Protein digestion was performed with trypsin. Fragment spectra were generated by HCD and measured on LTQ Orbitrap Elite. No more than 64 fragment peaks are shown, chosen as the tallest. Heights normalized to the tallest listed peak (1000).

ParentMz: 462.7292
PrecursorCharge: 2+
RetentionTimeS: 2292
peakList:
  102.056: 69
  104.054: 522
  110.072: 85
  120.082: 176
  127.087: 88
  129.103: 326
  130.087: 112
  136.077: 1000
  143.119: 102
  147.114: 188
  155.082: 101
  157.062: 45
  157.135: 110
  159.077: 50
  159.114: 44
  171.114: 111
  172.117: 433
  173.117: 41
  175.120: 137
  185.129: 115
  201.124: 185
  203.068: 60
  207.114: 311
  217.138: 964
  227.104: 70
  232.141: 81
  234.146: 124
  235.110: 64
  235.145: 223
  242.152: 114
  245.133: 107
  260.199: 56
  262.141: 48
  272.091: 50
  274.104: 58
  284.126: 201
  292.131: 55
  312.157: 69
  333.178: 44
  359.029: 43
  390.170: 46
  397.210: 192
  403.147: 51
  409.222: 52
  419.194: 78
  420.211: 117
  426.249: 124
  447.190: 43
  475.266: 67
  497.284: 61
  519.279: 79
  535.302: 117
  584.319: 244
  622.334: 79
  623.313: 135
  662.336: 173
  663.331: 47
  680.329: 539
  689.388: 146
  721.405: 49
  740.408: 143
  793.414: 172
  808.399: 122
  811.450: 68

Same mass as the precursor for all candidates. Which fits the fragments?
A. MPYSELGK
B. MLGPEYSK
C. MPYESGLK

MLGPEYSK (B). The number of matched b and y ions is 3 for A, 8 for B and 4 for C.

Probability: 0.99
Assigned peaks: 147.114 is y1; 234.146 is y2; 397.210 is y3; 623.313 is y5; 312.157 is y5^2+; 680.329 is y6; 793.414 is y7; 245.133 is b2; 129.103 is y1-H2O; 130.087 is y1-NH3; 217.138 is a2; 127.087 is GP-CO internal; 143.119 is LG-CO internal; 155.082 is GP internal; 171.114 is LG internal; 227.104 is PE internal; 284.126 is GPE internal; 390.170 is PEY internal; 447.190 is GPEY internal; 102.056 is imm. E; 104.054 is imm. M; 136.077 is imm. Y